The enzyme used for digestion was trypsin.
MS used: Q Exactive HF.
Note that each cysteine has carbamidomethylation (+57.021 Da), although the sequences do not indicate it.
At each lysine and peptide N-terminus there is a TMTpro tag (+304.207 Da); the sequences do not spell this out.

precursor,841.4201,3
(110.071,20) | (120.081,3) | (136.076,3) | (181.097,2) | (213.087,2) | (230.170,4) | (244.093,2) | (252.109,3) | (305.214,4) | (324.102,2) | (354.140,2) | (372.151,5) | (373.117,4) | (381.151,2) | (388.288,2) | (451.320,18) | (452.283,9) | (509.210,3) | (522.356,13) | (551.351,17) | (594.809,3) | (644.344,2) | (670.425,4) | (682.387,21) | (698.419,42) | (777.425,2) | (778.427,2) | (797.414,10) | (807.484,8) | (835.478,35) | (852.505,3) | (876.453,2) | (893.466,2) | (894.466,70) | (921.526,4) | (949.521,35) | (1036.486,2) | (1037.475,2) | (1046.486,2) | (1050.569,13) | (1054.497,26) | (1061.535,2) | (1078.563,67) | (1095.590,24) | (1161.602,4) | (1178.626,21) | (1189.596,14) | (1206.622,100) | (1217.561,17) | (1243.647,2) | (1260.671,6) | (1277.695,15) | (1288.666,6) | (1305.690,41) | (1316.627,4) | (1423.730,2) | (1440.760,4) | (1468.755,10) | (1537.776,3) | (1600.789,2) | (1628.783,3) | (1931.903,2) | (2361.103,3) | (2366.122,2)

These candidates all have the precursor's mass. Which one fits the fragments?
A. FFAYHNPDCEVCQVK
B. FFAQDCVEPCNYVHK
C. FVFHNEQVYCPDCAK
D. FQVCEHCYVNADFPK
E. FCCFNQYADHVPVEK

Chosen: C (FVFHNEQVYCPDCAK). Count the b and y ions that match: 3 for A, 3 for B, 18 for C, 3 for D and 3 for E.

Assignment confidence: firm
Peak assignments: 110.071 Imm-H | 120.081 Imm-F | 136.076 Imm-Y | 213.087 internal-PD | 244.093 internal-NE | 252.109 internal-HN | 305.214 whole tag | 324.102 internal-YC | 354.140 internal-NEQ-H2O | 372.151 internal-NEQ | 373.117 internal-CPD | 381.151 internal-HNE | 451.320 y1 | 452.283 b1 | 509.210 internal-HNEQ | 522.356 y2 | 551.351 b2 | 594.809 b7-H2O^2 | 644.344 b8-H2O^2 | 670.425 a3 | 682.387 y3 | 698.419 b3 | 797.414 y4 | 807.484 a4 | 835.478 b4 | 876.453 y5-H2O | 894.466 y5 | 921.526 a5 | 949.521 b5 | 1037.475 y6-NH3 | 1050.569 a6 | 1054.497 y6 | 1061.535 b6-NH3 | 1078.563 b6 | 1178.626 a7 | 1189.596 b7-NH3 | 1206.622 b7 | 1217.561 y7 | 1277.695 a8 | 1288.666 b8-NH3 | 1305.690 b8 | 1316.627 y8 | 1440.760 a9 | 1468.755 b9 | 1600.789 a10 | 1628.783 b10